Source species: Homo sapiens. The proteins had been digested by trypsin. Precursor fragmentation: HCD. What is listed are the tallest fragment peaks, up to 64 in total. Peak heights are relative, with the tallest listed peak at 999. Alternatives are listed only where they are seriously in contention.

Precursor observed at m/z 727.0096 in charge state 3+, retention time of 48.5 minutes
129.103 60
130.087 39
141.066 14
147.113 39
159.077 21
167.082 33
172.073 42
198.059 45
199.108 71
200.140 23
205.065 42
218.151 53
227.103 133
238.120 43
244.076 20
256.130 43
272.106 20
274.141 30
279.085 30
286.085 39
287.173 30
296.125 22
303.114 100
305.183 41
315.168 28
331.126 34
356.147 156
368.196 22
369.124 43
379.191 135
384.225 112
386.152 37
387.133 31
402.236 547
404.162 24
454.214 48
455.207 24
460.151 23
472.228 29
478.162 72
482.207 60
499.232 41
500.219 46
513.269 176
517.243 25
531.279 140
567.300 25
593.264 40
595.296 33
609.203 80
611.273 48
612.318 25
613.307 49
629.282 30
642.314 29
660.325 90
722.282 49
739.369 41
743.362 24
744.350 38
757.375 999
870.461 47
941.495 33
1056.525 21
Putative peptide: NGMTLLMM(+15.99)GSADALPEEPSAK, probability 0.95
Precursor mass error: +2.9 ppm | Bond coverage: 14 of 20 | Protein match: Ubiquitin carboxyl-terminal hydrolase 14 (USP14, P54578) | Protein positions: 65-85 | Protein's organism: Homo sapiens | Order not fixed by the main ion series: N1-G2, L6-A11
Peak identities:
| m/z | ion |
|---|---|
| 129.103 | y1-18 |
| 130.087 | y1-17 |
| 141.066 | SA-18 internal |
| 147.113 | y1 |
| 159.077 | SA internal |
| 172.073 | b2 |
| 199.108 | PE-28 internal |
| 200.140 | y2-18 |
| 205.065 | M(+15.99)G internal |
| 218.151 | y2 |
| 227.103 | PE internal |
| 238.120 | PSA-18 internal |
| 256.130 | PSA internal |
| 279.085 | MM(+15.99) internal |
| 286.085 | b3-17 |
| 287.173 | y3-18 |
| 303.114 | b3 |
| 305.183 | y3 |
| 331.126 | GSAD internal |
| 356.147 | PEE internal |
| 379.191 | y7^2 |
| 384.225 | y4-18 |
| 386.152 | b4-18 |
| 387.133 | b4-17 |
| 402.236 | y4 |
| 404.162 | b4 |
| 499.232 | b5-18 |
| 500.219 | b5-17 |
| 513.269 | y5-18 |
| 517.243 | b5 |
| 531.279 | y5 |
| 611.273 | PEEPSA internal |
| 612.318 | b6-18 |
| 613.307 | b6-17 |
| 642.314 | y6-18 |
| 660.325 | y6 |
| 739.369 | y7-18 |
| 743.362 | b7-18 |
| 744.350 | b7-17 |
| 757.375 | y7 |
| 870.461 | y8 |
| 941.495 | y9 |
| 1056.525 | y10 |